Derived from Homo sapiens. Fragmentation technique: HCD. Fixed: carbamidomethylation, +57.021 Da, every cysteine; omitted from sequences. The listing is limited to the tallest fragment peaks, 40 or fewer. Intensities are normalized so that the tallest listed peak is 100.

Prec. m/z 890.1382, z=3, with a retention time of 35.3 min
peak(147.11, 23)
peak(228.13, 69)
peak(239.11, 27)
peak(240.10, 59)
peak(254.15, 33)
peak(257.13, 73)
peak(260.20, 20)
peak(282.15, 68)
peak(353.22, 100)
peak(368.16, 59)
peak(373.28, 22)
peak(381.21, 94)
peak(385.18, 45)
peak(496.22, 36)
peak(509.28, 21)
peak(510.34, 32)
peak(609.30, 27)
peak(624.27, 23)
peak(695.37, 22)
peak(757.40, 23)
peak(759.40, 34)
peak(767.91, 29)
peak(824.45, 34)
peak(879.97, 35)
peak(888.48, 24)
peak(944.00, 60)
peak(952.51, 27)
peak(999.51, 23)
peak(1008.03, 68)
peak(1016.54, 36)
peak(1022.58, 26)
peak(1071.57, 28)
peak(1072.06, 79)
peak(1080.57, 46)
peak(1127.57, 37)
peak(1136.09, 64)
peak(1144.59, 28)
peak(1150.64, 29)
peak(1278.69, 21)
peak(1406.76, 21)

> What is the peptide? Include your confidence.
[Gln->pyro-Glu]-QAVVQQQQQLQQQQQQQQHLIK
Chance of being right: 0.99

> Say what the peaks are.
y1+ (147.11); VQ internal (228.13); a3+ (254.15); QQ internal (257.13); y2+ (260.20); b3+ (282.15); a4+ (353.22); y3+ (373.28); b4+ (381.21); QQQ internal (385.18); b5+ (509.28); y4+ (510.34); y11-NH3++ (695.37); y12-NH3++ (759.40); y12++ (767.91); y13++ (824.45); y14-NH3++ (879.97); y14++ (888.48); y15-NH3++ (944.00); y15++ (952.51); y16-NH3++ (1008.03); y16++ (1016.54); y8+ (1022.58); y17-NH3++ (1072.06); y17++ (1080.57); y18-NH3++ (1136.09); y18++ (1144.59); y9+ (1150.64); y10+ (1278.69); y11+ (1406.76)